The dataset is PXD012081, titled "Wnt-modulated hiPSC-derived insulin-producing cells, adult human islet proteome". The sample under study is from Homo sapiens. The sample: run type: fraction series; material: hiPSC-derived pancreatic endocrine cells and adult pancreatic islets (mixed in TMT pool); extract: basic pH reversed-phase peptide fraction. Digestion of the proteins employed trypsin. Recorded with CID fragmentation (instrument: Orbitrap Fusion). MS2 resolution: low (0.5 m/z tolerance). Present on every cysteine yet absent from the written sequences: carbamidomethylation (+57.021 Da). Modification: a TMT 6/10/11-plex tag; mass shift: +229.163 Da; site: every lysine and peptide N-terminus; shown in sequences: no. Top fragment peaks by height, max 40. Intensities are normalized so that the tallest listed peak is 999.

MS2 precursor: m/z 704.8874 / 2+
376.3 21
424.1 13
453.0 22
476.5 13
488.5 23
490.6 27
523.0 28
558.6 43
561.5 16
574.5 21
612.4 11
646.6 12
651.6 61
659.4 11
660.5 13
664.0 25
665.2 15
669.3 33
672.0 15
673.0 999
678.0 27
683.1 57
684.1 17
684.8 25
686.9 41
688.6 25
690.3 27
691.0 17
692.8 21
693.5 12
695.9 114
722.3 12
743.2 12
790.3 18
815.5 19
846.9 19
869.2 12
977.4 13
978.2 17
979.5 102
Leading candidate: SAGEVLM[Oxidation]TISR (favoured)
Measured neutral mass: 1407.760 Da
Assignments: {"b4+": 574.5, "b5+": 673.0, "precursor-H2O++": 695.9}